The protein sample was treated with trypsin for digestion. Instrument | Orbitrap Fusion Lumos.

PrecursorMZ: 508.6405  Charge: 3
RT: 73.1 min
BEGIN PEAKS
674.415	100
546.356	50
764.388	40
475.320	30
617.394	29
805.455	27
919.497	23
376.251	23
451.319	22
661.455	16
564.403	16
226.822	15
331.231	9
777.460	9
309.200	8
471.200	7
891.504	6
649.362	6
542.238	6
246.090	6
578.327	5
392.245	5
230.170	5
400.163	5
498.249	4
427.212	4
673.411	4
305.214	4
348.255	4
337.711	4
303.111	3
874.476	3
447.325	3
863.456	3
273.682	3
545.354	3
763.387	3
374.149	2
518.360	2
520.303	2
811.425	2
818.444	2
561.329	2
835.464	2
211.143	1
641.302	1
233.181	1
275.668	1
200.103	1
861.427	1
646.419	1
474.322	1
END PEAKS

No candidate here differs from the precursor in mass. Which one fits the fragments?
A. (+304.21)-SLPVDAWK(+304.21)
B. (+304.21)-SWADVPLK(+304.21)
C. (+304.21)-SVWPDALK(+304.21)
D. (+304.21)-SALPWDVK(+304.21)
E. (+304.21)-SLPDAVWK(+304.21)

Option: B; peptide: (+304.21)-SWADVPLK(+304.21).

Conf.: firm
Annotated peaks: 451.319: y1, 564.403: y2, 661.455: y3, 331.231: y3 2+, 392.245: b1, 578.327: b2, 649.362: b3, 764.388: b4, 863.456: b5, 835.464: a5, 305.214: whole tag